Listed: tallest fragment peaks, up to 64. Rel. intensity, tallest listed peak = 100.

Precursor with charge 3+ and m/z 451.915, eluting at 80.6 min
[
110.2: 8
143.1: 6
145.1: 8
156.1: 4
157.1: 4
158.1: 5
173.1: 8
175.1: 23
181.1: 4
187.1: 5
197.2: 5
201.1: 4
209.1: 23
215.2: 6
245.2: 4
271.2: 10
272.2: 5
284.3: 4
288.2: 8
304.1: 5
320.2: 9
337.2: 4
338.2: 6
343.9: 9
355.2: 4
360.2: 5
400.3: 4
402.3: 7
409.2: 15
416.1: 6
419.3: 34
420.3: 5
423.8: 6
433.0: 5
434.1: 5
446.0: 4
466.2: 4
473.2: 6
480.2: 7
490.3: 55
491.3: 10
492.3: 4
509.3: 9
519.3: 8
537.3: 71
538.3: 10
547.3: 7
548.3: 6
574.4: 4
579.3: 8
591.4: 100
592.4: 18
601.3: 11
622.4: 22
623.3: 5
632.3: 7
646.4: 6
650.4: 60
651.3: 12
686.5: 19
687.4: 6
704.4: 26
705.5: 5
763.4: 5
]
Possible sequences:
* HAEAAGLLTAMLR: near certain
Modifications: none
Monoisotopic mass: 1352.7235 Da
Matched intensity: 73%
From protein: PEP-CTERM sorting domain-containing protein (N4G62_00395, A0ABU5LKM4)
Location: 124-136
Measured neutral mass: 1352.723 Da
Stretches of unproven order: H1-A2
Marked peaks: 175.1 -> y1 | 288.2 -> y2 | 419.3 -> y3 | 490.3 -> y4 | 591.4 -> y5 | 704.4 -> y6 | 209.1 -> b2 | 338.2 -> b3 | 409.2 -> b4 | 480.2 -> b5 | 537.3 -> b6 | 650.4 -> b7 | 763.4 -> b8 | 158.1 -> y1-NH3 | 271.2 -> y2-NH3 | 402.3 -> y3-NH3 | 574.4 -> y5-NH3 | 686.5 -> y6-H2O | 343.9 -> y6-H2O^2 | 320.2 -> b3-H2O | 519.3 -> b6-H2O | 632.3 -> b7-H2O | 181.1 -> a2 | 420.3 -> y3 M+1 | 491.3 -> y4 M+1 | 538.3 -> b6 M+1 | 592.4 -> y5 M+1 | 651.3 -> b7 M+1 | 705.5 -> y6 M+1

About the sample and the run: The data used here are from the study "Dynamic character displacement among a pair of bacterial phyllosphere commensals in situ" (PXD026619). Organisms in this study: Rhizobium sp. Leaf68 and Sphingomonas sp. Leaf257. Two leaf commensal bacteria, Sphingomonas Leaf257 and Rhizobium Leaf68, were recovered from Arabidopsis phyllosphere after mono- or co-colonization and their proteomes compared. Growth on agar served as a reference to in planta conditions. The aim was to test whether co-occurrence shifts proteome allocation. Digestion: trypsin. Tandem mass spectra were obtained on Orbitrap Fusion by means of HCD fragmentation. Fragments were measured at unit resolution, so match them within 0.5 m/z.